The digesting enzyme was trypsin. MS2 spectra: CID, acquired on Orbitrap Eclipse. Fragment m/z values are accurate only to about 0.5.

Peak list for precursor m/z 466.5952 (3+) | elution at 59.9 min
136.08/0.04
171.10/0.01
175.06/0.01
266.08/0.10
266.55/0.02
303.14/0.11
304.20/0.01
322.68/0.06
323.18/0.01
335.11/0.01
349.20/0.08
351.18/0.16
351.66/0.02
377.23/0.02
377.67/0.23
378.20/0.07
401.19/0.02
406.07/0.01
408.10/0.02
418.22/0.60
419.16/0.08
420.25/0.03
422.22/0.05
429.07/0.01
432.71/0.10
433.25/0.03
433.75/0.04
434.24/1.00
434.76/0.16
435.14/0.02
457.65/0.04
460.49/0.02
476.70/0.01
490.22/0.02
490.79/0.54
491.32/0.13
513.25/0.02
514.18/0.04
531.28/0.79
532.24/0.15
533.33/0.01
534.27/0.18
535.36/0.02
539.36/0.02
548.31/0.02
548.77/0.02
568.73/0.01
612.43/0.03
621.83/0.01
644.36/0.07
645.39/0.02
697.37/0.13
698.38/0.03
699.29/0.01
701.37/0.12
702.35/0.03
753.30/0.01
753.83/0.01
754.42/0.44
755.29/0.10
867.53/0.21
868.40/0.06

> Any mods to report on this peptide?
Yes, the peptide is modified: a TMTpro tag on the N-terminus.

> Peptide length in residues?
Length: 10 residues.

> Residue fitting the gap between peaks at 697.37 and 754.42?
The gap equals 57.05 and corresponds to glycine (G), which has a residue mass of 57.02.

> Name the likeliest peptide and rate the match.
(tmtpro)-TGAYGLIDQR (prob. 99%)

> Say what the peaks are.
y2 = 303.14, y3 = 418.22, y4 = 531.28, y4 2+ = 266.08, y5 = 644.36, y5 2+ = 322.68, y6 = 701.37, y6 2+ = 351.18, y7 2+ = 432.71, b3 = 534.27, b4 = 697.37, b5 = 754.42, b5 2+ = 377.67, b6 = 867.53, b6 2+ = 434.24, b7 2+ = 490.79, b9 2+ = 612.43, y3-NH3 = 401.19, y4-NH3 = 514.18, b8-H2O 2+ = 539.36, imm Y = 136.08, y3 isotope = 419.16, y4 isotope = 532.24, b3 isotope = 535.36, y5 isotope = 645.39, b4 isotope = 698.38, y6 isotope = 702.35, b5 isotope = 755.29, b6 isotope = 868.40